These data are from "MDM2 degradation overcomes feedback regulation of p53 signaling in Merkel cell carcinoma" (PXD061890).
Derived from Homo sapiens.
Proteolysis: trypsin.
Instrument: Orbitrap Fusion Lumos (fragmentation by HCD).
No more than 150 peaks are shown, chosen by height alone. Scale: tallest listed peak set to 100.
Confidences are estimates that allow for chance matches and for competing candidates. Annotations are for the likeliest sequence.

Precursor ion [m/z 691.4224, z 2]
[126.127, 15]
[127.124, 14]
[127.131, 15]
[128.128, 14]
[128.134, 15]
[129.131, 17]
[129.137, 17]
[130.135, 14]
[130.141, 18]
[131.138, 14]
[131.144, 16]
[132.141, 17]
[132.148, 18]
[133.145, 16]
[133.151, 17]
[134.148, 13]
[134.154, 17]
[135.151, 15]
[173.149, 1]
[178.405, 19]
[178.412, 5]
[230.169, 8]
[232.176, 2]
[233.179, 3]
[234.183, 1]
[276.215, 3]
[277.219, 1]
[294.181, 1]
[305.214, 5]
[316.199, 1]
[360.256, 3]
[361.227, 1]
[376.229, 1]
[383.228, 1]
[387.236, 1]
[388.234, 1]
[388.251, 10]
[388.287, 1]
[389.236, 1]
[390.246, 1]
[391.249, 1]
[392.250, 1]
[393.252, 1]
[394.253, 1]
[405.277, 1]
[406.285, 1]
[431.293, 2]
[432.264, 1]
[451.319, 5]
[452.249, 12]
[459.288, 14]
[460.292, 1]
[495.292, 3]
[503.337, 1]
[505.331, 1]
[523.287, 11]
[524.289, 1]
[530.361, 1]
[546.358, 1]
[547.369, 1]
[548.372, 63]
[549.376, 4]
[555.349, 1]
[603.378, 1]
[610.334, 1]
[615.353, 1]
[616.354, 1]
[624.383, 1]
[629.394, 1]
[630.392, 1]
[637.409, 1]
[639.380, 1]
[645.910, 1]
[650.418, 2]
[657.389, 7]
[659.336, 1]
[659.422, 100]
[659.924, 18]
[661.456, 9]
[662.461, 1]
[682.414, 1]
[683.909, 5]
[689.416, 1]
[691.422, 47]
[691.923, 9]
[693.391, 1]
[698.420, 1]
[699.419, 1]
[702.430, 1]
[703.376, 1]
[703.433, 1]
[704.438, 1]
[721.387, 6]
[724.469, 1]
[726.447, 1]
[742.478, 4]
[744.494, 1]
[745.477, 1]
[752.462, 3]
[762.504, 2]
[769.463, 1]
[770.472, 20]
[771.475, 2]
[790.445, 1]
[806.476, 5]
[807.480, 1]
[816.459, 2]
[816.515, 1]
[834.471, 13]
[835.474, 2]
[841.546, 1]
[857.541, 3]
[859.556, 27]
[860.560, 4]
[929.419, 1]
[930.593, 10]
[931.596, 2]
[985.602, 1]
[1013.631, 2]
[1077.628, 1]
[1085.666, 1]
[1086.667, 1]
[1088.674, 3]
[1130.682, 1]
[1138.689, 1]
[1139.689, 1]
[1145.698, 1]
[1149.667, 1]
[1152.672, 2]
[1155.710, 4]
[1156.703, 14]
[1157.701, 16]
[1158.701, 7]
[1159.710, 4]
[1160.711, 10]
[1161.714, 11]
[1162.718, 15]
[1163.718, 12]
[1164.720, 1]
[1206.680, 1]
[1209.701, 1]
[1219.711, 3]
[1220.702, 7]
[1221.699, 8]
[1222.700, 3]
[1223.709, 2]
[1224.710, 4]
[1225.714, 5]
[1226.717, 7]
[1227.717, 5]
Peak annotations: 451.319 is y(1) +K(tmtpro); 548.372 is y(2) +P; 661.456 is y(3) +L; 762.504 is y(4) +T; 859.556 is y(5) +P; 930.593 is y(6) +A; 452.249 is b(1) +(tmtpro)-M(ox); 523.287 is b(2) +A; 721.387 is b(4) +PT; 834.471 is b(5) +L; 530.361 is y(2)-H2O; 744.494 is y(4)-H2O; 745.477 is y(4)-NH3; 841.546 is y(5)-H2O; 459.288 is b(2)-CH4SO; 657.389 is b(4)-CH4SO; 703.376 is b(4)-H2O; 770.472 is b(5)-CH4SO; 816.459 is b(5)-H2O; 495.292 is a(2); 693.391 is a(4); 806.476 is a(5); 659.422 is p-CH4SO²⁺; 682.414 is p-H2O²⁺; 691.422 is p²⁺; 383.228 is int. APTL; 305.214 is whole tag; 126.127 is tag reporter; 127.124 is tag reporter; 127.131 is tag reporter; 128.128 is tag reporter; 128.134 is tag reporter; 129.131 is tag reporter; 129.137 is tag reporter; 130.135 is tag reporter; 130.141 is tag reporter; 131.138 is tag reporter; 131.144 is tag reporter; 132.141 is tag reporter; 132.148 is tag reporter; 133.145 is tag reporter; 133.151 is tag reporter; 134.148 is tag reporter; 134.154 is tag reporter; 135.151 is tag reporter; 460.292 is b(2)-CH4SO M+1; 524.289 is b(2) M+1; 549.376 is y(2) M+1; 659.924 is p-CH4SO²⁺ M+1; 662.461 is y(3) M+1; 691.923 is p²⁺ M+1; 771.475 is b(5)-CH4SO M+1; 807.480 is a(5) M+1; 835.474 is b(5) M+1; 860.560 is y(5) M+1; 931.596 is y(6) M+1
Potential peptides:
1) (tmtpro)-M(ox)APTLPK(tmtpro) - secure, 99%
Molecular formula: C50[13C]14H110N10[15N]4O16S; Theoretical neutral mass: 1380.8296 Da; Precursor error: +0.5 ppm; Matched intensity: 72%; Bond coverage: 6 of 6; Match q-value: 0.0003; Protein match: NGFI-A-binding protein 1 (NAB1, Q13506); Species: Homo sapiens; Observed mass: 1380.830 Da; Residues whose order the peaks leave open: none